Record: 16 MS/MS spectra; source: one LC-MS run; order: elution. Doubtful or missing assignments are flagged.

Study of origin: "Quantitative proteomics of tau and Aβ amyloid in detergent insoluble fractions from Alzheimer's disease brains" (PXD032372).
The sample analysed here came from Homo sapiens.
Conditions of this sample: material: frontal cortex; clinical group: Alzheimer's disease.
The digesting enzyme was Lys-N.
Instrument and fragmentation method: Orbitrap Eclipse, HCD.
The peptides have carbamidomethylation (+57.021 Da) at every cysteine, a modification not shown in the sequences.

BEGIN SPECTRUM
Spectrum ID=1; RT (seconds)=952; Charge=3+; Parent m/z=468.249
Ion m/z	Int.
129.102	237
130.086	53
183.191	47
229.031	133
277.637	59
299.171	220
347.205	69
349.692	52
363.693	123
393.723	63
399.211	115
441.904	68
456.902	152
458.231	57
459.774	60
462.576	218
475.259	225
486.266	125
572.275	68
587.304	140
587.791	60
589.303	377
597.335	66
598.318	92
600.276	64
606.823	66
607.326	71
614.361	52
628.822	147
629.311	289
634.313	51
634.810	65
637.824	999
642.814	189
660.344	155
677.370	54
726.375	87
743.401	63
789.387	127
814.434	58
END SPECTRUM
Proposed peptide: KTRIDEANQRAT
Assignment confidence: very strong
Explained intensity: 74%
Cleavages seen: 8 of 11
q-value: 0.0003
Fragment ions: {"y3": 347.205, "y4": 475.259, "y5": 589.303, "y6": 660.344, "y7": 789.387, "y10^2": 587.304, "y11^2": 637.824, "b5": 614.361, "b6": 743.401, "b7": 814.434, "b10^2": 606.823, "y4-17": 458.231, "y5-17": 572.275, "y11-18^2": 628.822, "y11-17^2": 629.311, "b5-17": 597.335, "b5-17^2": 299.171, "b6-17": 726.375, "b6-17^2": 363.693, "b7-17^2": 399.211, "b10-17^2": 598.318, "p-17^3": 462.576, "int. TRID": 486.266, "b10^2 iso1": 607.326}

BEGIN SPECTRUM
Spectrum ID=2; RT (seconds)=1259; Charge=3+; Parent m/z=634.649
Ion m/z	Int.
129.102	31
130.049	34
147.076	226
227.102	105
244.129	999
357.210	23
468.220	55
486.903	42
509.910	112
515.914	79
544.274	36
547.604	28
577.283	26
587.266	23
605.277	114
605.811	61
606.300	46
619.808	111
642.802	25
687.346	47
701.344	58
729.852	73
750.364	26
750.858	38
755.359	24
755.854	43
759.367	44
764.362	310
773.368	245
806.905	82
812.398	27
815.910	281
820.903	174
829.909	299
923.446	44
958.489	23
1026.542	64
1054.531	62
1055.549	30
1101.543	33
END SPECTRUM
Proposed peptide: KDSHHPARTAHYGSLPQ
Assignment confidence: very strong
Explained intensity: 70%
Cleavages seen: 11 of 16
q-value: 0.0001
Fragment ions: {"y1": 147.076, "y3": 357.210, "b2": 244.129, "b4": 468.220, "b5": 605.277, "b7": 773.368, "b10": 1101.543, "b11^2": 619.808, "b12^2": 701.344, "b13^2": 729.852, "b15^2": 829.909, "y1-17": 130.049, "b2-17": 227.102, "b5-18": 587.266, "b7-18": 755.359, "b14-18^2": 764.362, "b15-18^2": 820.903, "a5": 577.283}

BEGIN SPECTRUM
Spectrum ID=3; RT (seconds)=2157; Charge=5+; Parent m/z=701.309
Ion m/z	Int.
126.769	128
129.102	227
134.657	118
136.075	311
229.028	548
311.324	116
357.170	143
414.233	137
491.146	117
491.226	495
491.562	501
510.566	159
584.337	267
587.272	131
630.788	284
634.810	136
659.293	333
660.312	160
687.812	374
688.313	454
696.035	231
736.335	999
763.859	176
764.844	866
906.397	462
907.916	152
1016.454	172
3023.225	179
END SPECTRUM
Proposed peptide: KSGNFGGSRNM(ox)GGPYGGGNYGPGGSGGSGGYGGRSRY
Assignment confidence: weak
Fragment ions: {"y12^2": 587.272, "y13^2": 630.788, "y14^2": 659.293, "y15^2": 687.812, "y16^2": 736.335, "y16^3": 491.226, "y17^2": 764.844, "b19^2": 906.397, "immonium Y": 136.075, "y16^3 iso1": 491.562, "y15^2 iso1": 688.313}

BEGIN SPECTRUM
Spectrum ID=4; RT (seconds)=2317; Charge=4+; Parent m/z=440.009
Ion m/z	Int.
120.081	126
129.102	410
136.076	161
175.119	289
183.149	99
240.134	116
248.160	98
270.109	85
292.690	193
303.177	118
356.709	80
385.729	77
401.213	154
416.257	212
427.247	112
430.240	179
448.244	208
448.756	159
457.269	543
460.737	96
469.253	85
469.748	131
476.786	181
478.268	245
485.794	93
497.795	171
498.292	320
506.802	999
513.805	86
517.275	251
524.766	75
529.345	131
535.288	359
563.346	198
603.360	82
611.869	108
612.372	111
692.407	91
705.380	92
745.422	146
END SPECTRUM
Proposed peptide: KATFSPIVTVEPRRR
Assignment confidence: strong
Explained intensity: 58%
Cleavages seen: 6 of 14
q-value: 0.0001
Fragment ions: {"y1": 175.119, "y4^2": 292.690, "y7^2": 457.269, "y8^2": 506.802, "y9^2": 563.346, "y10^2": 611.869, "b5": 535.288, "b7": 745.422, "y7-17^2": 448.756, "y8-18^2": 497.795, "y8-17^2": 498.292, "y10-17^2": 603.360, "b4-18": 430.240, "b5-18": 517.275, "b10-18^2": 513.805, "immonium F": 120.081, "y10^2 iso1": 612.372}

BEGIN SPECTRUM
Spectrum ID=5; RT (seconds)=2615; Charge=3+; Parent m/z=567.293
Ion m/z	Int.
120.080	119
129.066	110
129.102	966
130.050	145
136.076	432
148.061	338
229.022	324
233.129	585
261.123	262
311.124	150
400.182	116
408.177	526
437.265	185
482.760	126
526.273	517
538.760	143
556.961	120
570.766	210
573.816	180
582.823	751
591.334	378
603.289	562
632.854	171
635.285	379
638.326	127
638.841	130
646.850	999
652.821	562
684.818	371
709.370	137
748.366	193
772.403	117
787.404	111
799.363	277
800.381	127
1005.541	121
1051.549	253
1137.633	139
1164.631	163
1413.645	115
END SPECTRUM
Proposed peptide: KIQRPPEDSIQPYE
Assignment confidence: strong
Explained intensity: 47%
Cleavages seen: 6 of 13
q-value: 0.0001
Fragment ions: {"y1": 148.061, "y2": 311.124, "y3": 408.177, "b8^2": 482.760, "b9": 1051.549, "b9^2": 526.273, "b10": 1164.631, "b10^2": 582.823, "b11^2": 646.850, "y1-18": 130.050, "b10-18^2": 573.816, "b11-17^2": 638.326, "int. PY-28": 233.129, "int. PY": 261.123, "immonium Y": 136.076}

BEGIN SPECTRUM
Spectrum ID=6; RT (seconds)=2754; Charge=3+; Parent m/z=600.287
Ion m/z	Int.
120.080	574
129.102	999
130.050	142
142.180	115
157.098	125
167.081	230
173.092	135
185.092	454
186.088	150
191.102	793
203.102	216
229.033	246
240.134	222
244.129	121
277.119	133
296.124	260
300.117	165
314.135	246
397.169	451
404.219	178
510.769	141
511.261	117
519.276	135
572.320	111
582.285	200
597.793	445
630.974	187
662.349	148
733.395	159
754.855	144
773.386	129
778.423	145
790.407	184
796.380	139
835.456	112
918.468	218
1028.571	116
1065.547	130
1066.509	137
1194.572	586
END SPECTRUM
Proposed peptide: KEKFEAGQFEPSETTA
Assignment confidence: strong
Explained intensity: 57%
Cleavages seen: 7 of 15
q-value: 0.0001
Fragment ions: {"y2": 191.102, "b5": 662.349, "b6": 733.395, "b7": 790.407, "b8": 918.468, "b9": 1065.547, "b10": 1194.572, "b10^2": 597.793, "y2-18": 173.092, "b2-18": 240.134, "b7-17": 773.386, "int. PS-28": 157.098, "int. PS-18": 167.081, "int. PS": 185.092, "int. GQ": 186.088, "int. TT": 203.102, "int. FE": 277.119, "int. EPS-18": 296.124, "int. EPS": 314.135, "immonium F": 120.080}

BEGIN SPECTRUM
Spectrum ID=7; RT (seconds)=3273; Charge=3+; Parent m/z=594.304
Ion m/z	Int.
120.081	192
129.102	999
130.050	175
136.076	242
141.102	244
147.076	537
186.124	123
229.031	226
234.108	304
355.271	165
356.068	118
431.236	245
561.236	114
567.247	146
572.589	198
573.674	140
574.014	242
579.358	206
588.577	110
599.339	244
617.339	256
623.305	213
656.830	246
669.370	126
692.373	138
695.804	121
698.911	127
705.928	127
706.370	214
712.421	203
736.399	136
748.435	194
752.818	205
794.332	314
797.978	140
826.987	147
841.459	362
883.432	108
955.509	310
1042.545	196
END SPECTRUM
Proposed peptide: KPVICATQM(ox)LESM(ox)IK
Assignment confidence: strong
Explained intensity: 18%
Cleavages seen: 4 of 14
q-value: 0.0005
Fragment ions: {"y5": 623.305, "y6": 736.399, "y7": 883.432, "b6": 669.370, "y1-18": 129.102}

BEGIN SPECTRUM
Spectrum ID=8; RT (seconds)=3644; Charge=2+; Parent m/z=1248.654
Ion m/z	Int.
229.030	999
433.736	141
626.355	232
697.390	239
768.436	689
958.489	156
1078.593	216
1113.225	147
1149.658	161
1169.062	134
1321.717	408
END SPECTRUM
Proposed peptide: KAAAAAAAAAPAAAATAPTTAATTAATAAQ
Assignment confidence: weak
Fragment ions: {"b8": 626.355, "b9": 697.390, "b10": 768.436, "b14": 1078.593, "b15": 1149.658, "b17": 1321.717}

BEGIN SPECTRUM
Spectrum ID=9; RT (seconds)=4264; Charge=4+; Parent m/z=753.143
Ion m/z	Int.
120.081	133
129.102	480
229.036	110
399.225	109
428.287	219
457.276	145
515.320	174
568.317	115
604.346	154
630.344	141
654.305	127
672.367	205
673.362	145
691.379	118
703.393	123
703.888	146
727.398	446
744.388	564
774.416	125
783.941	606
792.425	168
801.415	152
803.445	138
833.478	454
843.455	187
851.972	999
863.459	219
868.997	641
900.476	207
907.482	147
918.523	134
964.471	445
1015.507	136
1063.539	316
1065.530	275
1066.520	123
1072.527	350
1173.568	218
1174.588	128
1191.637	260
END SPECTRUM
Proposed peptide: KSQIFSTASDNQPTVTIKVYEGERPLT
Assignment confidence: very strong
Explained intensity: 49%
Cleavages seen: 14 of 26
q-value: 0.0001
Fragment ions: {"y6": 672.367, "y7": 801.415, "y8": 964.471, "y9": 1063.539, "y10": 1191.637, "y12^2": 703.393, "y14^2": 803.445, "y15^2": 851.972, "y15^3": 568.317, "b4": 457.276, "b5": 604.346, "b6": 691.379, "b7": 792.425, "b8": 863.459, "b10": 1065.530, "b12^2": 654.305, "y15-17^2": 843.455, "y16-17^2": 907.482, "b6-18": 673.362, "b7-18": 774.416, "int. PTVT": 399.225, "immonium F": 120.081, "y12^2 iso1": 703.888}
Likely co-fragmented peptide: KLIIVEGCQRQGAIVAVTGDGVNDSPALK (4+), giving y4 428.287, y5 515.320, y6 630.344, y7 744.388, y9 900.476, y10 1015.507, y11 1072.527, y12 1173.568

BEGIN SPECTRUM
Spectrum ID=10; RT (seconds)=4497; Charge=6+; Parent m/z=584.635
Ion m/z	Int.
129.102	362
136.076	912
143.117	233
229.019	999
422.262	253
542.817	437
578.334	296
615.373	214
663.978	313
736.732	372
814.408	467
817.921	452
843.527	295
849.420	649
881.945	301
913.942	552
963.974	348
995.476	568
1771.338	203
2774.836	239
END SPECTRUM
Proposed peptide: KGLFRAAVPSGASTGIYEALELRDNDKTRYM(ox)G
Assignment confidence: weak
Fragment ions: {"y14^2": 849.420, "y15^2": 913.942, "y16^2": 995.476, "y16^3": 663.978, "b8": 843.527, "b8^2": 422.262, "b11^2": 542.817, "b12^2": 578.334, "y15-64^2": 881.945, "immonium Y": 136.076}

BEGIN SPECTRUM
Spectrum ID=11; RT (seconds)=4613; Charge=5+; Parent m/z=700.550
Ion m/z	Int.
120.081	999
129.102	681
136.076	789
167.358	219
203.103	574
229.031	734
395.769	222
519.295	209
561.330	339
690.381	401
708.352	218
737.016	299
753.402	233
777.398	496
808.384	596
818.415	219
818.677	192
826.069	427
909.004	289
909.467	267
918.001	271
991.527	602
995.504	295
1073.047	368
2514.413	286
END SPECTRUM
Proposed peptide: KRALSSQHQARIEIESFYEGEDFSETLTRA
Assignment confidence: weak
Fragment ions: {"y5": 561.330, "y6": 690.381, "y7": 777.398, "b13^2": 753.402, "b16^2": 918.001, "b17^2": 991.527, "b18^2": 1073.047, "b16-18^2": 909.004, "b16-17^2": 909.467, "immonium F": 120.081, "immonium Y": 136.076}

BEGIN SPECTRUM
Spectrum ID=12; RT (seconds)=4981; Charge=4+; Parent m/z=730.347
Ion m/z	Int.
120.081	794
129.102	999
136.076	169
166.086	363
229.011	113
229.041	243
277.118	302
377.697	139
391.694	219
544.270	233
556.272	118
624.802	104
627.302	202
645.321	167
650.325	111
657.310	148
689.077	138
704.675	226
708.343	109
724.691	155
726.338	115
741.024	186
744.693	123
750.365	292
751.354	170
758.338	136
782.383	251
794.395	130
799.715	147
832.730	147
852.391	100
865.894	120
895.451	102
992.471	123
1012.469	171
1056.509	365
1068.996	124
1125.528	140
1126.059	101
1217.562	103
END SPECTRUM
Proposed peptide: KATAGDTHLGGEDFDNRLVNHFVEEF
Assignment confidence: strong
Explained intensity: 52%
Cleavages seen: 9 of 25
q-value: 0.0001
Fragment ions: {"y1": 166.086, "y17^2": 1012.469, "y18^2": 1068.996, "b6": 544.270, "b7": 645.321, "b8": 782.383, "b8^2": 391.694, "b9": 895.451, "b13^2": 627.302, "b15^2": 758.338, "b20^2": 1056.509, "b20^3": 704.675, "b21^3": 750.365, "y2-18": 277.118, "y12-17^2": 751.354, "b11-17": 992.471, "immonium F": 120.081}

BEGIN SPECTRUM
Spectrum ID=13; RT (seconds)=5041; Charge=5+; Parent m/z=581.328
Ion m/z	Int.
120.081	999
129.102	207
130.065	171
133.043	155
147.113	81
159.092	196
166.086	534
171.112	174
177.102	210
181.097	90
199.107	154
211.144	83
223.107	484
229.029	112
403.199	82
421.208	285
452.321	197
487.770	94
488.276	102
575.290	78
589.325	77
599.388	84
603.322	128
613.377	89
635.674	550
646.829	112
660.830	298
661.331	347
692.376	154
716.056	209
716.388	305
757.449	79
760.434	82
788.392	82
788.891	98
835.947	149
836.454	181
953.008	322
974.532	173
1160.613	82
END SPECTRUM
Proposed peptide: KIPIFSAAGLPHNEIAAQICRQAGLVK
Assignment confidence: strong
Explained intensity: 47%
Cleavages seen: 8 of 26
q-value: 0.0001
Fragment ions: {"y1": 147.113, "y15^2": 835.947, "y16^3": 603.322, "y17^2": 953.008, "y17^3": 635.674, "y19^3": 692.376, "y20^3": 716.056, "b4": 452.321, "b5": 599.388, "b7": 757.449, "y1-18": 129.102, "immonium F": 120.081, "immonium C(cam)": 133.043, "y20^3 iso1": 716.388, "y15^2 iso1": 836.454}
Likely co-fragmented peptide: KRSIQFVDWCPTGF (3+), giving y1 166.086, y2 223.107, y4 421.208, b5 613.377, b8 974.532, b9 1160.613

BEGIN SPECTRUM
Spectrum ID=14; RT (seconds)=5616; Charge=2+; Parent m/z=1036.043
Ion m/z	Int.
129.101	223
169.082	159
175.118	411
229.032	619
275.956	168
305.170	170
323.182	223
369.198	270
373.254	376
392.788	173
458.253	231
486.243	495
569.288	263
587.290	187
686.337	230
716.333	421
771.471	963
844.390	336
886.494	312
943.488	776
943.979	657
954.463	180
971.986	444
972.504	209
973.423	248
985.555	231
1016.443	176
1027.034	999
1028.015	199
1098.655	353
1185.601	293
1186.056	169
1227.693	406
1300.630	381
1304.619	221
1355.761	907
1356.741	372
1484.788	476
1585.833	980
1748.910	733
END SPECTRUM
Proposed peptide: KGHYTEGAELVDAVLDVVR
Assignment confidence: very strong
Explained intensity: 76%
Cleavages seen: 14 of 18
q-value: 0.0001
Fragment ions: {"y1": 175.118, "y3": 373.254, "y7": 771.471, "y8": 886.494, "y9": 985.555, "y10": 1098.655, "y11": 1227.693, "y13": 1355.761, "y14": 1484.788, "y15": 1585.833, "y16": 1748.910, "y17^2": 943.488, "y18^2": 971.986, "b3": 323.182, "b4": 486.243, "b5": 587.290, "b6": 716.333, "b8": 844.390, "b9": 973.423, "b11": 1185.601, "b12": 1300.630, "b13^2": 686.337, "b3-18": 305.170, "b5-18": 569.288, "a4": 458.253, "p-18^2": 1027.034}

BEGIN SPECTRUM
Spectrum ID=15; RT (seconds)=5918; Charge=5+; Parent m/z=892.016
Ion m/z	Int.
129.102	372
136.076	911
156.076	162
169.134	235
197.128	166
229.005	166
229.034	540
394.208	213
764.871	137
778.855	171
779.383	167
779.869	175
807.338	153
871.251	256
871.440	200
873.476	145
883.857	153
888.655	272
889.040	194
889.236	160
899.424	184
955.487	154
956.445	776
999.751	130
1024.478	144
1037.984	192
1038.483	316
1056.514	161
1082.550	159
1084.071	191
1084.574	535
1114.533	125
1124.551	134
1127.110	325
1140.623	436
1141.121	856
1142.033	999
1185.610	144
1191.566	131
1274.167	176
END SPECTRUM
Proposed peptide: KFWEVISDEHGIDPSGNYVGDSDLQLERISVYYNEASSH
Assignment confidence: weak
Fragment ions: {"y1": 156.076, "y7": 807.338, "y20^2": 1142.033, "y21^2": 1191.566, "b16^2": 899.424, "b17^2": 956.445, "b18^2": 1037.984, "immonium Y": 136.076, "b18^2 iso1": 1038.483}

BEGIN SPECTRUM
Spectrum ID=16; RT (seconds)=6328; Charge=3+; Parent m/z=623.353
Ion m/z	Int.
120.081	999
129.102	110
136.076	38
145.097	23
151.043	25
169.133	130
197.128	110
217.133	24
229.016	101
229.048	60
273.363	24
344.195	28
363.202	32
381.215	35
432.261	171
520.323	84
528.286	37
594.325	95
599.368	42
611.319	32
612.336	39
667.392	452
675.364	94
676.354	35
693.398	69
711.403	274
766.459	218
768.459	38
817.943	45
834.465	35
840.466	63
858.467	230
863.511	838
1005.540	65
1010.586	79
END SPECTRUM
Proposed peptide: KTTPPSVFFPVFVRFV
Assignment confidence: strong
Explained intensity: 84%
Cleavages seen: 7 of 15
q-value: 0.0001
Fragment ions: {"y4": 520.323, "y5": 667.392, "y6": 766.459, "y7": 863.511, "y7^2": 432.261, "y8": 1010.586, "b6": 612.336, "b7": 711.403, "b8": 858.467, "b9": 1005.540, "b6-18": 594.325, "b7-18": 693.398, "b8-18": 840.466, "int. PV-28": 169.133, "int. PV": 197.128, "int. FPV": 344.195, "int. PPSV": 381.215, "int. PVFVR": 599.368, "immonium F": 120.081}